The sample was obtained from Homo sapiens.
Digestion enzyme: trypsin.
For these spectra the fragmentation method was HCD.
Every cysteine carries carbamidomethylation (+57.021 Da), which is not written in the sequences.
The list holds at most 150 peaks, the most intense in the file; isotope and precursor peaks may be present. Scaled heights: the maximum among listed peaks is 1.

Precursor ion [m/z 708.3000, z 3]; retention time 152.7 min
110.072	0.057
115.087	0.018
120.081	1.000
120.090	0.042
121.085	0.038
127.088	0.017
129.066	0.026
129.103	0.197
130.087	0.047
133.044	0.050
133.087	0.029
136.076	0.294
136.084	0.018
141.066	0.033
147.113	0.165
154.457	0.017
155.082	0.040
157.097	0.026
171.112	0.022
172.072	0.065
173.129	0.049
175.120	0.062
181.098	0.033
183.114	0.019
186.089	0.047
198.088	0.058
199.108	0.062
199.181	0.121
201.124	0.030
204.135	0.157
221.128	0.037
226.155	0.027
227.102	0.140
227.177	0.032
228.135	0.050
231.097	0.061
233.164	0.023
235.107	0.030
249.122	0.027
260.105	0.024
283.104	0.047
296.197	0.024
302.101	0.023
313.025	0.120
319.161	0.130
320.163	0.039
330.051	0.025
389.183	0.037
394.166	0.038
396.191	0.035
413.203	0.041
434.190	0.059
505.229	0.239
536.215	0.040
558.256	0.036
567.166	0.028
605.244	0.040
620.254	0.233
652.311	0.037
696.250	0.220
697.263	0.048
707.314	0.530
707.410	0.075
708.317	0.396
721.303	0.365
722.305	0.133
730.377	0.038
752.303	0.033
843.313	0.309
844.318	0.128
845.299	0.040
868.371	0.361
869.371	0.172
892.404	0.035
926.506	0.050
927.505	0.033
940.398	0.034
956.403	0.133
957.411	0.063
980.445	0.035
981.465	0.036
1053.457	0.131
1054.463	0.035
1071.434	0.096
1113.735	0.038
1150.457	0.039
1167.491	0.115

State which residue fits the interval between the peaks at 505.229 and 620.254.
The difference is 115.025, which corresponds to aspartate (D), residue mass 115.027.

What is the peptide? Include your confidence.
1) M(ox)PYQCFINGQFTDADDGK, 0.99

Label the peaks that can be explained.
imm F 120.081
imm F isotope 121.085
y1-18 129.103
y1-17 130.087
imm C(cam) 133.044
imm Y 136.076
y1 147.113
int NG 172.072
b2-64 181.098
int GQ 186.089
y2 204.135
int FT-28 221.128
int IN 228.135
int FT 249.122
int DAD 302.101
y3 319.161
y3 isotope 320.163
int PYQ 389.183
y4 434.190
y5 505.229
b4 536.215
y6 620.254
b5 696.250
y7 721.303
y7 isotope 722.305
b6 843.313
b6 isotope 844.318
y8 868.371
y8 isotope 869.371
b7-64 892.404
b7 956.403
b7 isotope 957.411
y10 1053.457
y10 isotope 1054.463
y11-17 1150.457
y11 1167.491

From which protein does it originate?
Mitochondrial 10-formyltetrahydrofolate dehydrogenase (ALDH1L2, Q3SY69), residues 441 to 458.

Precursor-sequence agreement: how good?
Using the theoretical m/z of 708.2997, one obtains an error of +0.5 ppm.

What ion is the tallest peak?
That's imm F at m/z 120.081, in other words the immonium ion of phenylalanine.

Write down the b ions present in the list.
b4, b5, b6 and b7.